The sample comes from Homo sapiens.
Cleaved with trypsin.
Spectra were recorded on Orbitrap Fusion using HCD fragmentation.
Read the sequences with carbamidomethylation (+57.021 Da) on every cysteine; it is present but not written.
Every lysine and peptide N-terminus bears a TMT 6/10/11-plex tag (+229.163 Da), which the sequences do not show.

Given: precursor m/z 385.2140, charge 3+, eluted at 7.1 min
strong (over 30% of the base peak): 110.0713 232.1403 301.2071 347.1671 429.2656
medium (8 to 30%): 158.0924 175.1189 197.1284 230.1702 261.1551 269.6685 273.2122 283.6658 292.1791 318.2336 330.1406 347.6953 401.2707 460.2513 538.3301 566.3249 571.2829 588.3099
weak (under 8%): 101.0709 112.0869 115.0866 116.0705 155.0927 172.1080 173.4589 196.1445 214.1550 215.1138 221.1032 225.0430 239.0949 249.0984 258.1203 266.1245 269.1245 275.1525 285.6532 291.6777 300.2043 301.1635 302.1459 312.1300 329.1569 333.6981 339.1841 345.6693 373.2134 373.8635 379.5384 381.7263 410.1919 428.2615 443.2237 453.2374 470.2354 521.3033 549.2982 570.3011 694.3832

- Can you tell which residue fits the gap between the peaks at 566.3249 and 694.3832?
  Peak-to-peak difference 128.0583; matches glutamine (Q), residue mass 128.0586.

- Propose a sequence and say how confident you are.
  AQHQIN[Deamidated]GR (prob. 0.99)

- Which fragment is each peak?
  429.27 → b2
110.07 → imm. H
232.14 → y2
347.17 → y3
301.21 → b1
460.25 → y4
566.32 → b3
401.27 → a2
538.33 → a3
330.14 → y3-NH3
175.12 → y1
571.28 → y5-NH3
588.31 → y5
283.67 → b3 2+
230.17 → cleaved tag
158.09 → y1-NH3
273.21 → a1
347.70 → b4 2+
215.11 → y2-NH3
379.54 → precursor-NH3 3+
266.12 → internal QH
275.15 → b3-NH3 2+
112.09 → imm. R-NH3
329.16 → y3-H2O
549.30 → b3-NH3
101.07 → imm. Q
339.18 → b4-NH3 2+
443.22 → y4-NH3
694.38 → b4
453.24 → b6-NH3 2+

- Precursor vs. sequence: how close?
  Calculation gives m/z 385.2140, hence an error of -0.1 ppm.

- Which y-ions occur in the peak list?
  y1, y2, y3, y4 and y5.

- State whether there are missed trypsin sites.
  None present.